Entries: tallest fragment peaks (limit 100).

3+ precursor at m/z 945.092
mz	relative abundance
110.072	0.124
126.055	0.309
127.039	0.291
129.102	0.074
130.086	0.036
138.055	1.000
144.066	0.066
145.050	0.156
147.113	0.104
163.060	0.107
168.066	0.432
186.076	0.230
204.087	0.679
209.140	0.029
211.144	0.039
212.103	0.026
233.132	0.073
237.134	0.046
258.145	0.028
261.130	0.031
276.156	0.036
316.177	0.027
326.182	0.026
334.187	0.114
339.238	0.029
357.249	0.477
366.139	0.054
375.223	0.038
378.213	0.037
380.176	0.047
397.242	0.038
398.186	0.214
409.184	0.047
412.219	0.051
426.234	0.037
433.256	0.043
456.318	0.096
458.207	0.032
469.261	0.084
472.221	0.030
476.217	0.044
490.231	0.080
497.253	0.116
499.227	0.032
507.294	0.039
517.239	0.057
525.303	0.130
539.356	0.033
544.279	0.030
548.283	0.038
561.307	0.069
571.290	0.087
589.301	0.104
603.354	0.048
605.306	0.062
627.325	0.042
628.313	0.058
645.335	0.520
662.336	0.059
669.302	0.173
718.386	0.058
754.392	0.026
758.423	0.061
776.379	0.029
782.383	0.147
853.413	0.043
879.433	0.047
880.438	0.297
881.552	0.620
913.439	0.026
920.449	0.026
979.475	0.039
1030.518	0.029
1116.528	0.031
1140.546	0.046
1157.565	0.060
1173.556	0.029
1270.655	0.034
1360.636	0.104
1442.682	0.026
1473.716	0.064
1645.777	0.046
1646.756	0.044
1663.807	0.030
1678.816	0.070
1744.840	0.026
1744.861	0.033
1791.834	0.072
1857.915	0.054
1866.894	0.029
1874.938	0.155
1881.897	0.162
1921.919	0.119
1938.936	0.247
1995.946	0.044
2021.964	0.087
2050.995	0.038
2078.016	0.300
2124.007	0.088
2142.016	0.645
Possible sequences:
* M[Oxidation]IHVGDLPFHN[Glycan:HexNAc2Hex3]GTEVEK as its M+2 isotope - good, 90%
Modified residues: oxidation on M1 and an N-glycan of composition HexNAc2Hex3 on N11; Molecular formula: C119H187N25O52S; Bonds covered: 13 of 16; Order not shown by the fragments: M1-I2, G5-D6, T13-E14
Assignments: 138.055: HexNAc fragment, 204.087: HexNAc, 2142.016: Y1, 168.066: HexNAc-2H2O, 880.438: b8 iso1, 1938.936: Y0, 186.076: HexNAc-H2O, 398.186: b3, 669.302: b6, 782.383: b7, 110.072: imm(H), 497.253: b4, 334.187: b3-CH4SO, 147.113: y1, 469.261: a4, 129.102: y1-H2O, 233.132: a2, 1678.816: y15, 144.066: HexNAc fragment, 605.306: y5, 1157.565: y10, 662.336: y6, 718.386: b7-CH4SO, 366.139: HexHexNAc, 879.433: b8, 409.184: HVGD internal, 380.176: b3-H2O, 237.134: HV internal, 1140.546: y10-NH3, 1645.777: b15-H2O, 1646.756: b15-NH3, 433.256: b4-CH4SO, 211.144: LP internal, 375.223: y3, 276.156: y2, 130.086: y1-NH3, 1270.655: y11, 261.130: b2, 1663.807: b15, 209.140: HV-CO internal, 776.379: y7, 258.145: y2-H2O, 754.392: a7, 1442.682: y13, 913.439: y8

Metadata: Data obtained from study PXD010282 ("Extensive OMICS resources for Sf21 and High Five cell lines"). Organisms in this study: Spodoptera frugiperda and Trichoplusia ni. Sample details: strain: Sf21; material: cells; extract: tryptic peptides, high pH reversed-phase prefractionated; method: MaxQuant Andromeda peak list, HCD FTMS. The digestion used trypsin. Fragments with a clear isotope pattern were recalculated as singly charged ions.